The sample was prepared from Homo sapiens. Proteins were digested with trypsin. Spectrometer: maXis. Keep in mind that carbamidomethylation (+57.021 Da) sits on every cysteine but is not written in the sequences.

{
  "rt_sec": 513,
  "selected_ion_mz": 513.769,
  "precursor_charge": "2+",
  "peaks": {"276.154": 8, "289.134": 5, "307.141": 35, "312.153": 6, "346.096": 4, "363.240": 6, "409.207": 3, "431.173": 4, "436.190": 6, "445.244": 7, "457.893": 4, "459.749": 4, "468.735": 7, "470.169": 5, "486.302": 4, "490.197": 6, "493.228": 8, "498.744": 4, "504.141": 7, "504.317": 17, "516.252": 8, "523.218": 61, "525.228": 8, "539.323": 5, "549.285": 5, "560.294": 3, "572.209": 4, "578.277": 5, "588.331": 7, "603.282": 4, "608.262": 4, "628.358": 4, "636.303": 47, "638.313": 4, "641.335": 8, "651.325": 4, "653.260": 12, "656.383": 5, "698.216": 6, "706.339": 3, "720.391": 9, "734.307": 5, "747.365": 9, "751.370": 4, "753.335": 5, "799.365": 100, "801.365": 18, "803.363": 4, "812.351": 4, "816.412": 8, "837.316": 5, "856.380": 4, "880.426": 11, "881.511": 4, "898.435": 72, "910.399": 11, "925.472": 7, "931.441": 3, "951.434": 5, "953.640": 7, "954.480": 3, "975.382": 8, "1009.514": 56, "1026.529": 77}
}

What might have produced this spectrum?
KVYLSECK [high]

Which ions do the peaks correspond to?
| m/z | ion |
|---|---|
| 799.365 | y(6) |
| 1026.529 | precursor |
| 898.435 | y(7) |
| 523.218 | y(4) |
| 636.303 | y(5) |
| 307.141 | y(2) |
| 504.317 | b(4) |
| 880.426 | b(7) |
| 720.391 | b(6) |
| 493.228 | int(YLSE) |
| 490.197 | int(LSEC) |
| 363.240 | a(3) |
| 436.190 | y(3) |
| 289.134 | y(2)-H2O |
| 486.302 | b(4)-H2O |

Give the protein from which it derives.
Plasminogen (PLG, P00747), residues 97 to 104.

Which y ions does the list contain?
y2, y3, y4, y5, y6 and y7.

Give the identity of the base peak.
m/z 799.365 is due to y(6), that is, the last 6 residues (YLSECK), charge 1+.